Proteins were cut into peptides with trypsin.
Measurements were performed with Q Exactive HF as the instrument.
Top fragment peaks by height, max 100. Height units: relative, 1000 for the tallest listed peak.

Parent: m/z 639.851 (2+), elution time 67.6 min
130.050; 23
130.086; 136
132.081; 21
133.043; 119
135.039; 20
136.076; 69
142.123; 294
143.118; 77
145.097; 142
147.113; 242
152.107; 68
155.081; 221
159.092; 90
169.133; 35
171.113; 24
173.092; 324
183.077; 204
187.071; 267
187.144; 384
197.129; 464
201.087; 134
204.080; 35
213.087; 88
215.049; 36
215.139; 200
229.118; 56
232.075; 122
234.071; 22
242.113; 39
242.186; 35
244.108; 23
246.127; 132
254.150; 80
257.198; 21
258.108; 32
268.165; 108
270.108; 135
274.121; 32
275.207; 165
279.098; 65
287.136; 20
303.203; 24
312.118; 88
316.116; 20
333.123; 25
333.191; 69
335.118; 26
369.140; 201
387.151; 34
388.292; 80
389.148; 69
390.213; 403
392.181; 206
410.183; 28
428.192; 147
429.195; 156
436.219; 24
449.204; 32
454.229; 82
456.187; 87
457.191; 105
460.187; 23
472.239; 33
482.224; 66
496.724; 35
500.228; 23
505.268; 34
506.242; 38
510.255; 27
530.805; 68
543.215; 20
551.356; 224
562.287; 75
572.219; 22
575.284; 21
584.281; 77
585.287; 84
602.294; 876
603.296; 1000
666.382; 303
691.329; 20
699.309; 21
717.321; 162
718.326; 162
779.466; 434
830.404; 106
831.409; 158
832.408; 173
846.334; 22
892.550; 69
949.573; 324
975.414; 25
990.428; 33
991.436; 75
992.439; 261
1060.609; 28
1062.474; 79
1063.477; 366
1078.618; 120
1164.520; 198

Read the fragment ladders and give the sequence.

The precursor, m/z 639.851 with charge state 2+, has neutral mass 1277.687 Da.

The y series is read from the C-terminus and starts from water plus a proton (19.018):
y1 147.113: +128.095 = K
y2 275.207: +128.094 = K
y3 388.292: +113.085 = L/I
y4 551.356: +163.064 = Y
y5 666.382: +115.026 = D
y6 779.466: +113.084 = L/I
y7 892.550: +113.084 = L/I
y8 949.573: +57.023 = G
y9 1078.618: +129.045 = E
Difference between MH+ and the last y ion: 200.08 = maybe A + E; order not shown

In the b series, reading runs from the N-terminus and begins at a proton (1.007):
b2 201.087: +200.080 = maybe A + E; order not shown
b? 387.151: +186.064 = maybe W, or A + D, or E + G; order not shown

So far the sequence reads [200.080]EGLLDYLKK, with masses in place of the unread parts. Read L as L or I.

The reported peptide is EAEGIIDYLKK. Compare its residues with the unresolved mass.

- EA: calculated 200.080, observed 200.080
Calculated mass 1277.687 Da; observed 1277.687 Da.

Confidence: almost certain, 99%
Peak assignments: 130.086 [y1-NH3] | 136.076 [Imm-Y] | 147.113 [y1] | 173.092 [a2] | 183.077 [b2-H2O] | 201.087 [b2] | 257.198 [y2-H2O] | 258.108 [int(AEG)] | 275.207 [y2] | 312.118 [b3-H2O] | 369.140 [b4-H2O] | 387.151 [b4] | 388.292 [y3] | 392.181 [int(IDY)] | 482.224 [b5-H2O] | 505.268 [int(IIDY)] | 530.805 [y9-H2O++] | 551.356 [y4] | 666.382 [y5] | 779.466 [y6] | 892.550 [y7] | 949.573 [y8] | 1060.609 [y9-H2O] | 1078.618 [y9]